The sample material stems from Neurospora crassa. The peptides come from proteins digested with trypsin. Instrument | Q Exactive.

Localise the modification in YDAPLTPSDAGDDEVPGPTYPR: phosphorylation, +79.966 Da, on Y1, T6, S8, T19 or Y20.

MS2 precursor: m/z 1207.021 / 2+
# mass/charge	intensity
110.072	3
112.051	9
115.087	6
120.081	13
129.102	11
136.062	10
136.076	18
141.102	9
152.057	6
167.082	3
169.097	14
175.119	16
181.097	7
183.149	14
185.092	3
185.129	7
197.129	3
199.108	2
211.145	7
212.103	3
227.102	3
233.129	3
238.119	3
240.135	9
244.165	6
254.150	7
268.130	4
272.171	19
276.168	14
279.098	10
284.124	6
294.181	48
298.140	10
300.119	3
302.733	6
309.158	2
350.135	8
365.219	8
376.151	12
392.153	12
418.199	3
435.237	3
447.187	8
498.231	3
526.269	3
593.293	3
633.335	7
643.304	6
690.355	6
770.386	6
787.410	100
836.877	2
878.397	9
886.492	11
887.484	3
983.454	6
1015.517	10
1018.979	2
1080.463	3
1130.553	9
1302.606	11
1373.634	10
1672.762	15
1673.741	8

T6 bears the modification, and the peptide is YDAPLT[Phospho]PSDAGDDEVPGPTYPR. There is a fit between y16 2+ at 836.877 and y16 at 1672.762 and T6, and none between y16 2+ at 836.877 and y16 at 1672.762 and S8. b2 at 279.098, b3 at 350.135 and b4 at 447.187 can be matched with the modification on T6, but not with it on Y1. When tested against y7 at 787.410, y12 at 1302.606 and y16 at 1672.762, the placement at T6 holds and the placement at T19 does not.

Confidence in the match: 0.99
Explained peaks:
m/z 175.119: y1
m/z 272.171: y2
m/z 435.237: y3
m/z 633.335: y5
m/z 690.355: y6
m/z 787.410: y7
m/z 886.492: y8
m/z 1015.517: y9
m/z 1130.553: y10
m/z 1302.606: y12
m/z 1373.634: y13
m/z 1672.762: y16
m/z 836.877: y16 2+
m/z 279.098: b2
m/z 350.135: b3
m/z 447.187: b4
m/z 770.386: y7-NH3
m/z 878.397: y17-H3PO4 2+
m/z 983.454: y19-H3PO4 2+
m/z 1018.979: y20-H3PO4 2+
m/z 643.304: b6-H3PO4
m/z 141.102: internal AP-CO
m/z 167.082: internal PS-H2O
m/z 169.097: internal AP
m/z 181.097: internal PT-H2O
m/z 183.149: internal PL-CO
m/z 185.092: internal PS
m/z 197.129: internal VP
m/z 199.108: internal PT
m/z 211.145: internal PL
m/z 254.150: internal VPG
m/z 284.124: internal DAP
m/z 300.119: internal PSD
m/z 136.076: imm Y